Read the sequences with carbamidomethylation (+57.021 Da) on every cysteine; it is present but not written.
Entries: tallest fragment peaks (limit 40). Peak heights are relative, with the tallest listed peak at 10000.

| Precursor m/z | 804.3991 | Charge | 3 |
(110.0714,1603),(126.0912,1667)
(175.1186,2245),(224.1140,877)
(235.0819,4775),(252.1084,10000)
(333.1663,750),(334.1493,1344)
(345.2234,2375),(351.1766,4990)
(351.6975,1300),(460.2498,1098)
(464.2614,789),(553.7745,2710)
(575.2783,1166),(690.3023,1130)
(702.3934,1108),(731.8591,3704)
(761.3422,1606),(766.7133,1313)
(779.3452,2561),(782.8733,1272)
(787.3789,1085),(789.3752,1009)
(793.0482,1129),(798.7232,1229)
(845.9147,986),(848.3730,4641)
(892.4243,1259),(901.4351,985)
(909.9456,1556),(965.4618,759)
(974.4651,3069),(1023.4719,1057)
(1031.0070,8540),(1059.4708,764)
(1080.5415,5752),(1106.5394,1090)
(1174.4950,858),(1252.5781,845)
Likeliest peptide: NHVLEQLDK(+42.01)ADSTTDEEIRR, probability 99%
Modified residues: acetylation on K9 | Monoisotopic mass: 2410.1724 Da | Error: +1.3 ppm | Intensity explained: 72% | Measured neutral mass: 2410.175 Da | Order not shown by the fragments: N1-H2, K9-D11, S12-D15, E16-R19
Peak assignments: imm(H) = 110.0714, imm(K(ac)-NH3) = 126.0912, y1 = 175.1186, a2 = 224.1140, b2-NH3 = 235.0819, b2 = 252.1084, b3-H2O = 333.1663, b3-NH3 = 334.1493, b3 = 351.1766, y5++ = 351.6975, b4 = 464.2614, y9++ = 553.7745, y5 = 702.3934, y12++ = 731.8591, y13++ = 789.3752, p-NH3+++ = 798.7232, y14++ = 845.9147, y7-NH3 = 901.4351, y15++ = 909.9456, y16-H2O++ = 965.4618, y16++ = 974.4651, y17++ = 1031.0070, y18++ = 1080.5415, y9 = 1106.5394

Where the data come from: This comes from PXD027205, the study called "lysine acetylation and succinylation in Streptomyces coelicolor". Species: Streptomyces coelicolor. The peptides result from digestion with trypsin. Instrument: Q Exactive HF-X; fragmentation: HCD.